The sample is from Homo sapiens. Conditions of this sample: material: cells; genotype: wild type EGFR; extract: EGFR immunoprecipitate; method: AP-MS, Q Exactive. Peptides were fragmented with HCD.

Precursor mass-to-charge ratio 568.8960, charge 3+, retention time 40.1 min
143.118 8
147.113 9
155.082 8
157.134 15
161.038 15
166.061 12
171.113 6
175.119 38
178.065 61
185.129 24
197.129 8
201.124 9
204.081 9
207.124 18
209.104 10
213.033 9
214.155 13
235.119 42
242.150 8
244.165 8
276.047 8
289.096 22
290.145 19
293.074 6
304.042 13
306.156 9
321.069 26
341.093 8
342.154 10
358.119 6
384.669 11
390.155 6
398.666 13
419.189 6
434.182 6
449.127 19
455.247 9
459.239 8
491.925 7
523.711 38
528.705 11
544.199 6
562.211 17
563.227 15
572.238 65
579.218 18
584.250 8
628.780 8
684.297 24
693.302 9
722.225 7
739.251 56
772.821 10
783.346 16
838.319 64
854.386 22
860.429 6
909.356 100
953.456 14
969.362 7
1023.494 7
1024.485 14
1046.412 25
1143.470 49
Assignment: C(+57.02)C(+57.02)QLPHAVC(+57.02)C(+57.02)EDR [high, 99%]
Formula: C65H105N23O23S4; Calculated monoisotopic mass: 1703.6637 Da; Precursor error: +1.5 ppm; Explained intensity: 66%; Backbone bonds with an ion: 12 of 12; Precursor neutral mass: 1703.666 Da
What each peak is:
143.118 8 int AV-CO
147.113 9 none
155.082 8 none
157.134 15 none
161.038 15 none
166.061 12 none
171.113 6 int AV
175.119 38 y1
178.065 61 none
185.129 24 none
197.129 8 none
201.124 9 none
204.081 9 none
207.124 18 int PH-CO
209.104 10 int HA
213.033 9 none
214.155 13 int QL-CO
235.119 42 int PH
242.150 8 int QL
244.165 8 none
276.047 8 none
289.096 22 int C(+57.02)Q
290.145 19 y2
293.074 6 a2
304.042 13 none
306.156 9 int PHA
321.069 26 b2
341.093 8 none
342.154 10 none
358.119 6 none
384.669 11 none
390.155 6 b6-NH3^2
398.666 13 b6^2
419.189 6 y3
434.182 6 b7^2
449.127 19 b3
455.247 9 none
459.239 8 none
491.925 7 none
523.711 38 y8^2
528.705 11 none
544.199 6 b4-H2O
562.211 17 b4
563.227 15 none
572.238 65 y9^2
579.218 18 y4
584.250 8 none
628.780 8 y10^2
684.297 24 y11-NH3^2
693.302 9 none
722.225 7 y5-NH3
739.251 56 y5
772.821 10 y12^2
783.346 16 none
838.319 64 y6
854.386 22 none
860.429 6 none
909.356 100 y7
953.456 14 none
969.362 7 none
1023.494 7 none
1024.485 14 none
1046.412 25 y8
1143.470 49 y9